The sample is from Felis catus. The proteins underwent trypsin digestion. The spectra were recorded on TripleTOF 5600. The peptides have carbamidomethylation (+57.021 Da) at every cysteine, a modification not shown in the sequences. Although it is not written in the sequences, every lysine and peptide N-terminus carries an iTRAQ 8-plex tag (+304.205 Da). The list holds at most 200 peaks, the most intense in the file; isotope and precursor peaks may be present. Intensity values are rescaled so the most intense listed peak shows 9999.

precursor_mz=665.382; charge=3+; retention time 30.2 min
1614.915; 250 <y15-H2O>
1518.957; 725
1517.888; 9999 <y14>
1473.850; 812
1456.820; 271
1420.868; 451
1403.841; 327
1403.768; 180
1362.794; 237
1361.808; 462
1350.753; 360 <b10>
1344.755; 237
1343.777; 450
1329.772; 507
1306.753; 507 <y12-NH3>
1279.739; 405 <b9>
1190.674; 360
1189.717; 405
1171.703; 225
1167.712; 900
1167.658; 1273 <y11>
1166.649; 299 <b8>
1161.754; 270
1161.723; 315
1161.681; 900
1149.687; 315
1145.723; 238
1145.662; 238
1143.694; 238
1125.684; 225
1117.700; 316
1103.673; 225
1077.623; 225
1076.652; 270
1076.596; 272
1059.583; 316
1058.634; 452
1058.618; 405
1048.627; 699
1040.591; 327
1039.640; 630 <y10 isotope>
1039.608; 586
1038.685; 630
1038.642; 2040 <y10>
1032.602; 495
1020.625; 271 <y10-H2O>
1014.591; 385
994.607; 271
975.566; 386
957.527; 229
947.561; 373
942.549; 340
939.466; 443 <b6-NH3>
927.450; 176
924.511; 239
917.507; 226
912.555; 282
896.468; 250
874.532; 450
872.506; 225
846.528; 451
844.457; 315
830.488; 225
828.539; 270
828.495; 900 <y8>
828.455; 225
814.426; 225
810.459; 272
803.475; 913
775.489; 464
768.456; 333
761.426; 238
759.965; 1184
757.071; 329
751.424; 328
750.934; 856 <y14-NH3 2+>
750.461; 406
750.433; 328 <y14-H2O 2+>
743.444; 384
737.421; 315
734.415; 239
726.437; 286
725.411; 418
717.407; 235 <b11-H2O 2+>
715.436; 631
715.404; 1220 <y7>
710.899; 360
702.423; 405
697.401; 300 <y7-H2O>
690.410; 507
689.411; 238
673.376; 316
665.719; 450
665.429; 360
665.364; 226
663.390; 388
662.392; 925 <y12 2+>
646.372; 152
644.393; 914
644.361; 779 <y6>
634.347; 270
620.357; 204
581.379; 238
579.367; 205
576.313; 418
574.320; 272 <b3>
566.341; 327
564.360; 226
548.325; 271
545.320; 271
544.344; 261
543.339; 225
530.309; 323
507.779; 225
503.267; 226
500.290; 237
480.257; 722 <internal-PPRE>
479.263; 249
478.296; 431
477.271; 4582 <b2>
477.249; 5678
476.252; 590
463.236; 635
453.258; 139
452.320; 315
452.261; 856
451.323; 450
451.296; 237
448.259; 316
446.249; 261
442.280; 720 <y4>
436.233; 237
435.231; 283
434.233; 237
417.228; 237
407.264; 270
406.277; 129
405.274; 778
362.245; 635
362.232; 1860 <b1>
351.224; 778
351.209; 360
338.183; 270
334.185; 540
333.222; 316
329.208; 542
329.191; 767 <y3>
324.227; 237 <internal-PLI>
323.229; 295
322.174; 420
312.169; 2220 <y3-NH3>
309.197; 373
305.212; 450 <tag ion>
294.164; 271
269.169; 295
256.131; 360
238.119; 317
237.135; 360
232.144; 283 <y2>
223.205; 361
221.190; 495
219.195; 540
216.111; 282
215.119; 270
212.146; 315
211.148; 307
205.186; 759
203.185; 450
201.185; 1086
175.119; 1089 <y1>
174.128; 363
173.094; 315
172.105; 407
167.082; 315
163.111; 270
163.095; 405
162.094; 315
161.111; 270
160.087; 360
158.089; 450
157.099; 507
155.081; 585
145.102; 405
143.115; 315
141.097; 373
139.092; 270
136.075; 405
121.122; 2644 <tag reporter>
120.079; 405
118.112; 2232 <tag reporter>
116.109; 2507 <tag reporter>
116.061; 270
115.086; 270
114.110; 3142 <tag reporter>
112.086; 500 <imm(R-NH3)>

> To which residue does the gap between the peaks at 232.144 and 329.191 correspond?
A gap of 97.047 fits proline (P), residue mass 97.053.

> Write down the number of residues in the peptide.
Residue count: 16.

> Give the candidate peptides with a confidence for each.
- GDPPREPLIATTLPGR 99%

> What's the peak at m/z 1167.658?
The identity of the m/z 1167.658 peak is y11: the last 11 residues (EPLIATTLPGR), charge 1+.

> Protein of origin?
Thymopoietin (TMPO, A0ABI7Z603), residues 248 to 263.

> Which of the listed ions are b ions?
b1, b2, b3, b8, b9 and b10.

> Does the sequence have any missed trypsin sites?
Count: 1. Location: after R5.